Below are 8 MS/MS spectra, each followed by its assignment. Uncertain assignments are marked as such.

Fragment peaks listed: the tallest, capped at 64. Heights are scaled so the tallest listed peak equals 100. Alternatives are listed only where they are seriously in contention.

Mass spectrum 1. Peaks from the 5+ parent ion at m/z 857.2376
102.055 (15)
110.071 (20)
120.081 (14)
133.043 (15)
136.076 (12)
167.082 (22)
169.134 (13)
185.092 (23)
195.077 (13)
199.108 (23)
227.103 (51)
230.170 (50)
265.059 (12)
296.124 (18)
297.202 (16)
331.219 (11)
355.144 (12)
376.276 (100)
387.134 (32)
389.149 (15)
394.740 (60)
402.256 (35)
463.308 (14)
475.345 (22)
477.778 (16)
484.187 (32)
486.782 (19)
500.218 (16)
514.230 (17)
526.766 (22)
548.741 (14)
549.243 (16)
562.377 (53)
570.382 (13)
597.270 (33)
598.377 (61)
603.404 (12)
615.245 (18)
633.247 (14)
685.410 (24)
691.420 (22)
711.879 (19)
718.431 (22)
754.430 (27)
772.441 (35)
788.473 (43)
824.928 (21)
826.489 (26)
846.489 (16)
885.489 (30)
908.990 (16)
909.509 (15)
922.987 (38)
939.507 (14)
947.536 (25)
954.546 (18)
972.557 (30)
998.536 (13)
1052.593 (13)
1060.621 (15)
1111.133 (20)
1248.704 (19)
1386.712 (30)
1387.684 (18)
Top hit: [TMT6plex]-TAPVSSPEC[Carbamidomethyl]LDPPC[Carbamidomethyl]ELPELEK[TMT6plex]PEPVPS[Phospho]PESVK[TMT6plex], 0.90
Modified residues: a TMT 6/10/11-plex tag on the N-terminus, carbamidomethylation on C9, carbamidomethylation on C14, a TMT 6/10/11-plex tag on K21, phosphorylation on S27 and a TMT 6/10/11-plex tag on K32
Intensity explained: 54%
Neutral mass: 4281.152 Da
Residues whose order the peaks leave open: P3-V4, P7-E8, C9-V25, P26-S27
Ions assigned:
imm E 102.055
imm C(cam) 133.043
tag ion 230.170
b1 331.219
internal PPC[Carbamidomethyl] 355.144
y1 376.276
internal PEC[Carbamidomethyl] 387.134
internal C[Carbamidomethyl]LD 389.149
y5(2+) 394.740
b2 402.256
y2 475.345
y7-98(2+) 477.778
internal PPC[Carbamidomethyl]E 484.187
internal PEC[Carbamidomethyl]L 500.218
y7(2+) 526.766
y3 562.377
a4 570.382
internal PPC[Carbamidomethyl]EL 597.270
b4 598.377
internal PEC[Carbamidomethyl]LD 615.245
b5 685.410
y4 691.420
b6-18 754.430
b6 772.441
y5 788.473
internal PELEK[TMT6plex] 826.489
y7-98 954.546
b8 998.536

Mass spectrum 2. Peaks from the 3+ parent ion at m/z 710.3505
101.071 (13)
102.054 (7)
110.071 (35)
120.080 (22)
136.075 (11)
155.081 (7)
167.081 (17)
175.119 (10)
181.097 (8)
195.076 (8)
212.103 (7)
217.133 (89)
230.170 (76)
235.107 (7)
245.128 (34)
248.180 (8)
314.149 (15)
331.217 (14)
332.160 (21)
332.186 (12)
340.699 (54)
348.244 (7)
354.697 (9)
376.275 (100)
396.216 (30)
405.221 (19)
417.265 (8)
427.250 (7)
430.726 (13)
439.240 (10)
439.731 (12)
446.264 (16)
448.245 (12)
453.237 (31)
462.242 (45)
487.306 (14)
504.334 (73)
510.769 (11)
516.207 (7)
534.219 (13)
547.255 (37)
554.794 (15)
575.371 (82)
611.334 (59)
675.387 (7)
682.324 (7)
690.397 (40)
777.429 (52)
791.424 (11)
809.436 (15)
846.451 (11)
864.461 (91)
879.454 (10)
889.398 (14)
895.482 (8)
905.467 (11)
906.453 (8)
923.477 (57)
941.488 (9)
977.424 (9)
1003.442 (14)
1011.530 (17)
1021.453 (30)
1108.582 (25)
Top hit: [TMT6plex]-TNPS[Phospho]PTNPFSSDAQK[TMT6plex], 0.98
Modified residues: a TMT 6/10/11-plex tag on the N-terminus, phosphorylation on S4 and a TMT 6/10/11-plex tag on K15
Intensity explained: 67%
Neutral mass: 2128.030 Da
Residues whose order the peaks leave open: N2-N7
Ions assigned:
imm Q 101.071
imm F 120.080
internal NP 212.103
internal PF-28 217.133
tag ion 230.170
internal FS 235.107
internal PF 245.128
internal PFS-18 314.149
b1 331.217
internal PFS 332.160
y1 376.275
a2 417.265
b2-18 427.250
y2-17 487.306
y2 504.334
internal PFSSD 534.219
y8(2+) 554.794
y3 575.371
b4-98 611.334
y4 690.397
y5 777.429
b6-98 809.436
y6-18 846.451
y6 864.461
b6-18 889.398
b7-98 923.477
b7-18 1003.442
y7 1011.530
b7 1021.453
y8 1108.582

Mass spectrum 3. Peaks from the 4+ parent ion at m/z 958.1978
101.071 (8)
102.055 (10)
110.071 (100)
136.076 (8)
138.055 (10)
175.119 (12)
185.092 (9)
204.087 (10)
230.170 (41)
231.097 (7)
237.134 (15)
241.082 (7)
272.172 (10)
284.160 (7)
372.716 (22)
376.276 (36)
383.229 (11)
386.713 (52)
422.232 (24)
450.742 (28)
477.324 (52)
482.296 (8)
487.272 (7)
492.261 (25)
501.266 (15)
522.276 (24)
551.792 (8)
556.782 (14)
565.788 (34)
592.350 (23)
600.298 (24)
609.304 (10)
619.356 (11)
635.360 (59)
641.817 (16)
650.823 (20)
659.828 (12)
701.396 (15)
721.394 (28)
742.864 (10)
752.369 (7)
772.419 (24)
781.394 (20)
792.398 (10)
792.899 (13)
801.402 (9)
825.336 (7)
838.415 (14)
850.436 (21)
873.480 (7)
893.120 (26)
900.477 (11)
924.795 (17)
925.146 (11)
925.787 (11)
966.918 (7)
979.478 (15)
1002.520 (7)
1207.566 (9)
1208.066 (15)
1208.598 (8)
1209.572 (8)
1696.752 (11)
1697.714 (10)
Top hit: [TMT6plex]-YELHAGTESTPS[Phospho]VVVHVC[Carbamidomethyl]ESETEEEEDTK[TMT6plex], 0.40; else [TMT6plex]-YELHAGTEST[Phospho]PSVVVHVC[Carbamidomethyl]ESETEEEEDTK[TMT6plex], 0.25; else [TMT6plex]-YELHAGTES[Phospho]TPSVVVHVC[Carbamidomethyl]ESETEEEEDTK[TMT6plex], 0.15; else [TMT6plex]-YELHAGTESTPSVVVHVC[Carbamidomethyl]ES[Phospho]ETEEEEDTK[TMT6plex], 0.10
Localization is not certain.
Neutral mass: 3828.762 Da
Ions assigned (top candidate):
imm E 102.055
imm H 110.071
imm Y 136.076
tag ion 230.170
internal TE 231.097
internal VH 237.134
y1 376.276
b4(2+) 386.713
b5(2+) 422.232
b6(2+) 450.742
y2 477.324
b7-18(2+) 492.261
b7(2+) 501.266
b2 522.276
b8-18(2+) 556.782
b8(2+) 565.788
y3 592.350
b9-18(2+) 600.298
b9(2+) 609.304
b3 635.360
b10-18(2+) 650.823
b10(2+) 659.828
y4 721.394
b12-98(2+) 742.864
b4 772.419
b13-98(2+) 792.398
b13-98(2+)+i 792.899
y5 850.436
b6 900.477
y14-18(2+) 966.918
y6 979.478
y19-98(2+) 1207.566
y19-98(2+)+i 1208.066
y8 1209.572

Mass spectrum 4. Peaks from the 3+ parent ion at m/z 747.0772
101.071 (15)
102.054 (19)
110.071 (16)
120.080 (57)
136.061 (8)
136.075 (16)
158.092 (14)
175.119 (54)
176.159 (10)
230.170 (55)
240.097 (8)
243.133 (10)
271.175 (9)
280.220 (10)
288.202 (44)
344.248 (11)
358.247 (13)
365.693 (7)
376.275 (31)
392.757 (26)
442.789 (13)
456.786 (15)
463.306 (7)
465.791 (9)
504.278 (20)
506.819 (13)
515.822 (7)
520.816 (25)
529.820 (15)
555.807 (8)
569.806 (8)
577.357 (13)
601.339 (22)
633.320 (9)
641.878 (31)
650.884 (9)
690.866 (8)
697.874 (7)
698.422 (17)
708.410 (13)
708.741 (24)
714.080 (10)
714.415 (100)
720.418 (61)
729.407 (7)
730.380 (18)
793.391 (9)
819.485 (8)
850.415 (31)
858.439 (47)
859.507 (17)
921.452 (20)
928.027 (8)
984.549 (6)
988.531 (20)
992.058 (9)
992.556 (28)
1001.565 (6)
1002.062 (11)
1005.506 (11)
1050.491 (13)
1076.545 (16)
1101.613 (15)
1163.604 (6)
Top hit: [TMT6plex]-K[TMT6plex]QS[Phospho]QQLELLESELR, 0.99
Modified residues: a TMT 6/10/11-plex tag on the N-terminus, a TMT 6/10/11-plex tag on K1 and phosphorylation on S3
Intensity explained: 45%
Neutral mass: 2238.210 Da
Residues whose order the peaks leave open: K1-Q2, S3-Q5, S11-E12
Ions assigned:
imm Q 101.071
imm E 102.054
y1-17 158.092
y1 175.119
tag ion 230.170
y2-17 271.175
y2 288.202
b2(2+) 358.247
b3-98(2+) 392.757
b4-98(2+) 456.786
y4 504.278
b5-98(2+) 520.816
b5(2+) 569.806
b6-98(2+) 577.357
y5 633.320
b7-98(2+) 641.878
b7(2+) 690.866
b8-98(2+) 698.422
precursor-98(3+) 714.415
b10-98(2+) 819.485
y8 988.531
y9 1101.613

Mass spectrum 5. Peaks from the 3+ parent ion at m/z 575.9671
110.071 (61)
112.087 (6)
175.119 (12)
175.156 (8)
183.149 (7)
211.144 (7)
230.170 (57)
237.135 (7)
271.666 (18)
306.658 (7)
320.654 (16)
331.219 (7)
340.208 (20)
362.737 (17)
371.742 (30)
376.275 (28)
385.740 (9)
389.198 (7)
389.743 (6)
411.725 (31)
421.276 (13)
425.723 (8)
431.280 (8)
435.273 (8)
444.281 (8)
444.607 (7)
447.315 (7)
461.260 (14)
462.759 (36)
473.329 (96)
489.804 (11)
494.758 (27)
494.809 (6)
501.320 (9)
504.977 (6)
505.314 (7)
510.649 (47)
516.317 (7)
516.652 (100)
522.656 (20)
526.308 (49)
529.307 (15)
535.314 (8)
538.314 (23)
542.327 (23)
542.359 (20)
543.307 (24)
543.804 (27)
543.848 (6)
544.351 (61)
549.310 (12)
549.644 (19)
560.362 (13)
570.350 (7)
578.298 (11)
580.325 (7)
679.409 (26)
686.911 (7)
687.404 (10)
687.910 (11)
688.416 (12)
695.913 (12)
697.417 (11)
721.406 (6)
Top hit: [TMT6plex]-SRS[Phospho]PIVHS[Phospho]PK[TMT6plex], 0.85; else [TMT6plex]-S[Phospho]RSPIVHS[Phospho]PK[TMT6plex], 0.15
Localization is not certain.
Modified residues: a TMT 6/10/11-plex tag on the N-terminus, phosphorylation on S3, phosphorylation on S8 and a TMT 6/10/11-plex tag on K10
Intensity explained: 36%
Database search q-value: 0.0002
Neutral mass: 1724.879 Da
Residues whose order the peaks leave open: S1-S3, P4-I5, H7-S8
Ions assigned (top candidate):
imm H 110.071
imm R-17 112.087
tag ion 230.170
b3-98(2+) 271.666
b3(2+) 320.654
y4-98(2+) 340.208
y1 376.275
y4(2+) 389.198
y5-98(2+) 389.743
b5(2+) 425.723
y2 473.329
y7-98(2+) 494.809
b3-98 542.327
precursor-98(3+) 543.307
y7(2+) 543.804
b8-98(2+) 578.298
y4-98 679.409

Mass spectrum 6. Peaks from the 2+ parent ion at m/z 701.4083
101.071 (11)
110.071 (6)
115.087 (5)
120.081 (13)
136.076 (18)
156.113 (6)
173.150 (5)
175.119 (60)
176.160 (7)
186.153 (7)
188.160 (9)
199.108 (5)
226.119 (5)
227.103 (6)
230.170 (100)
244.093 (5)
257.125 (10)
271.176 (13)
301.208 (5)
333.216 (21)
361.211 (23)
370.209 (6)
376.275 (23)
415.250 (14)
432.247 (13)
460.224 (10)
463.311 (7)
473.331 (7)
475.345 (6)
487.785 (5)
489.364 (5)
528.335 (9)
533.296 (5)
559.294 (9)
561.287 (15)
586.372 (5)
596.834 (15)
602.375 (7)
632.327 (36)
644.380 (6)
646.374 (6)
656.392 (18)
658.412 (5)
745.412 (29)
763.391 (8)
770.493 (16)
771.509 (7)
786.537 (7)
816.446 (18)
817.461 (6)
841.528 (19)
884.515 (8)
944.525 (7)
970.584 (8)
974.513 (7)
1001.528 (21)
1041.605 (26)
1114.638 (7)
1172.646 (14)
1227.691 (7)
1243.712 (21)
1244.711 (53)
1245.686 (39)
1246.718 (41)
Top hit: [TMT6plex]-MAEAIAQGLIR, 0.99
Modified residues: a TMT 6/10/11-plex tag on the N-terminus
Intensity explained: 50%
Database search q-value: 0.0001
Neutral mass: 1400.802 Da
Residues whose order the peaks leave open: none
Ions assigned:
imm Q 101.071
y1 175.119
tag ion 230.170
internal AQG 257.125
y2-17 271.176
a1 333.216
b1 361.211
internal IAQG 370.209
b2 432.247
a3 533.296
b3 561.287
y5 586.372
b4 632.327
b5 745.412
y7 770.493
b6 816.446
y8 841.528
b7 944.525
y9 970.584
b8 1001.528
y10 1041.605
b10 1227.691

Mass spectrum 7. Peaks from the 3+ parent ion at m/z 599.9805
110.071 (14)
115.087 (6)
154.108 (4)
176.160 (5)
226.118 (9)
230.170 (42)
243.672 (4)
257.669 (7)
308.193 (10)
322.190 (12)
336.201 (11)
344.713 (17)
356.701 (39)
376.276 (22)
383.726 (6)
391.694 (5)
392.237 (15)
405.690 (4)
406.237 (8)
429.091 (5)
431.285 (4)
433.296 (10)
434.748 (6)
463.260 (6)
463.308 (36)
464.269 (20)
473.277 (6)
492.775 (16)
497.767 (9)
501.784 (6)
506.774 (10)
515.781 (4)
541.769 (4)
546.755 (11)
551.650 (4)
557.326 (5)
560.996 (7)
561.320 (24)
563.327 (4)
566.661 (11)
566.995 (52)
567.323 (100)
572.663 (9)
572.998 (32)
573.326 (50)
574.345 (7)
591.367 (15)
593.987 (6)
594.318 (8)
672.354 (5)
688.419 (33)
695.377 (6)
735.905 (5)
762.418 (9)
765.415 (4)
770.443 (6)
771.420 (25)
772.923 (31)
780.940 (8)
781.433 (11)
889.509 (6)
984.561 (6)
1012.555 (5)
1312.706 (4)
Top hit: [TMT6plex]-QRES[Phospho]VGGSPQSK[TMT6plex], 0.99
Modified residues: a TMT 6/10/11-plex tag on the N-terminus, phosphorylation on S4 and a TMT 6/10/11-plex tag on K12
Intensity explained: 44%
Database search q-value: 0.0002
Neutral mass: 1796.920 Da
Residues whose order the peaks leave open: Q1-R2, V5-S8
Ions assigned:
internal PQ 226.118
tag ion 230.170
b2(2+) 257.669
b3(2+) 322.190
y4-17(2+) 336.201
y4(2+) 344.713
b4-98(2+) 356.701
y1 376.276
b4(2+) 405.690
b5-98(2+) 406.237
b6-98(2+) 434.748
b7-98(2+) 463.260
y2 463.308
b8-98(2+) 506.774
b8-18(2+) 546.755
precursor-98(3+) 567.323
y3-17 574.345
y3 591.367
y4 688.419

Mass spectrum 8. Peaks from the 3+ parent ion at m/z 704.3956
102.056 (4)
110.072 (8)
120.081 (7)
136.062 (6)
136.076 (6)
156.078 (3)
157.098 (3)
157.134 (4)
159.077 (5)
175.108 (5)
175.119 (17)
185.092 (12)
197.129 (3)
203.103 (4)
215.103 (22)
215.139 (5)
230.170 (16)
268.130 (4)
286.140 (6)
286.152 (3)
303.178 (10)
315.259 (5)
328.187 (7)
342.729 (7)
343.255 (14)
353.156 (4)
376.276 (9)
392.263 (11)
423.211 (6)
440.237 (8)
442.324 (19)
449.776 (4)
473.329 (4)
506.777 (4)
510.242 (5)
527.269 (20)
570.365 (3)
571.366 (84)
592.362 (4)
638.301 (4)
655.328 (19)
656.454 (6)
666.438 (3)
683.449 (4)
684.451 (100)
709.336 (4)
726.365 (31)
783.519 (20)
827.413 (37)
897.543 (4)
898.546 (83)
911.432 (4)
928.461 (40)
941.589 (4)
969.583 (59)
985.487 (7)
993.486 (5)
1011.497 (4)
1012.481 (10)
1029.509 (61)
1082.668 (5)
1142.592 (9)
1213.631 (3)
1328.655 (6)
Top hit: [TMT6plex]-IVEIVDAITTTAQSHQR, 0.99
Modified residues: a TMT 6/10/11-plex tag on the N-terminus
Intensity explained: 89%
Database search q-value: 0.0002
Neutral mass: 2110.165 Da
Residues whose order the peaks leave open: none
Ions assigned:
imm E 102.056
imm H 110.072
internal TT-28 175.108
y1 175.119
internal TT-18 185.092
internal IT-18 197.129
internal TT 203.103
internal VD 215.103
internal IT 215.139
tag ion 230.170
internal VDA 286.140
y2-17 286.152
y2 303.178
a1 315.259
internal IVD 328.187
b1 343.255
internal QSH 353.156
y3-17 423.211
y3 440.237
b2 442.324
y4-17 510.242
y4 527.269
b3 571.366
y5-17 638.301
y5 655.328
a4 656.454
b4-18 666.438
b4 684.451
y6-17 709.336
y6 726.365
b5 783.519
y7 827.413
b6 898.546
y8-17 911.432
y8 928.461
a7 941.589
b7 969.583
y9-18 1011.497
y9-17 1012.481
y9 1029.509
b8 1082.668
y10 1142.592
y11 1213.631
y12 1328.655

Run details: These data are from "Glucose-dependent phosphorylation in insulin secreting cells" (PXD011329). Taxon: Rattus norvegicus. Peptides were generated by digestion with trypsin. Which instrument? LTQ Orbitrap Elite.